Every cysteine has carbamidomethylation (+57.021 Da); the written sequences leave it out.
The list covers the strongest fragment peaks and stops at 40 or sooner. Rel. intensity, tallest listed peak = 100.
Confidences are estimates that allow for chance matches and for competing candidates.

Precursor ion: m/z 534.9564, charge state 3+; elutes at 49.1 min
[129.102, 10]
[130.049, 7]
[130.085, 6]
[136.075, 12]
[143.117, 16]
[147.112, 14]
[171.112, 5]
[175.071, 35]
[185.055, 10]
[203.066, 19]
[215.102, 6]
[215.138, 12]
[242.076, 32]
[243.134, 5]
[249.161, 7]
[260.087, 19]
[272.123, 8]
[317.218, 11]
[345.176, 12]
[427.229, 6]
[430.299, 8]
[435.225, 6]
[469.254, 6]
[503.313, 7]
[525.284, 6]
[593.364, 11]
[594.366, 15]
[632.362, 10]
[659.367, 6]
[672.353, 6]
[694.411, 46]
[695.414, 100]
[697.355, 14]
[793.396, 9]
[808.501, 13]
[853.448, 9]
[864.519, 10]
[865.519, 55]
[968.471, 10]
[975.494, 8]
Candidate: LEK[Carbamyl]TIDDLEDKLK, 35%
Observed mass: 1601.847 Da
Fragment assignments: {"129.102": "y_1-H2O", "130.085": "y_1-NH3", "147.112": "y_1", "215.138": "a_2", "243.134": "b_2", "503.313": "y_4", "632.362": "y_5", "672.353": "y_11-NH3++", "975.494": "y_8"}

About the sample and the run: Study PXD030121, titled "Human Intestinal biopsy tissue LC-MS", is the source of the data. In terms of species, the sample is from Homo sapiens. Digestion of the proteins employed trypsin. Fragment spectra were generated by HCD and measured on Orbitrap Exploris 480.